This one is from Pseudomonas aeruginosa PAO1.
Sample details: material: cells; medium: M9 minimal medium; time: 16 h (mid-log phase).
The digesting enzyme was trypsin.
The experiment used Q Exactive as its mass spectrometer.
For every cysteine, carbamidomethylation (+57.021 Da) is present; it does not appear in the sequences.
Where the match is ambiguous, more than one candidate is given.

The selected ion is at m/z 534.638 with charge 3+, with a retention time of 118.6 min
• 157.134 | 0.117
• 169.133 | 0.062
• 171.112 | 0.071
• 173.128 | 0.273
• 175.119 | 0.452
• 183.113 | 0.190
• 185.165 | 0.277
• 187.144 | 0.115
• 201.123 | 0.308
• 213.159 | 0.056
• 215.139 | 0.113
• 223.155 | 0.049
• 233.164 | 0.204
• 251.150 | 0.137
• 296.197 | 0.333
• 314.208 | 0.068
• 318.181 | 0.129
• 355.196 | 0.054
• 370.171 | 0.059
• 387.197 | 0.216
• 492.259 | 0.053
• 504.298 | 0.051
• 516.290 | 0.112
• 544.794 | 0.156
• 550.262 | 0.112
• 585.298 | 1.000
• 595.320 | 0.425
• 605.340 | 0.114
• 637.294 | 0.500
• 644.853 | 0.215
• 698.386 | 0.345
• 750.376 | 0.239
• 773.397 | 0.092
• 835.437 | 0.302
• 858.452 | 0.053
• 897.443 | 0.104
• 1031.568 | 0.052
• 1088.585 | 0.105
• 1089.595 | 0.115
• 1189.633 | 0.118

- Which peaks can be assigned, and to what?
  y1 (175.119); y3 (387.197); y5 (585.298); y6 (698.386); y7 (835.437); y9 (1031.568); y9^2 (516.290); y10 (1088.585); y10^2 (544.794); y11 (1189.633); y11^2 (595.320); y12^2 (644.853); b2 (201.123); b3 (314.208); y3-17 (370.171); b2-18 (183.113); b3-18 (296.197); a2 (173.128); internal LV-28 (185.165); internal TL-28 (187.144); internal LV (213.159); internal TL (215.139); internal HL-28 (223.155); internal HL (251.150); internal VTGP (355.196); y10 M+1 (1089.595)

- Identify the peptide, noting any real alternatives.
  1) VTLVTGPVHLPTPDR - 0.99
Another precursor seems to contribute: GLFISYPDR [z=2] - b2 (171.112); b3 (318.181); y4 (550.262); y5 (637.294); y6 (750.376); y7 (897.443)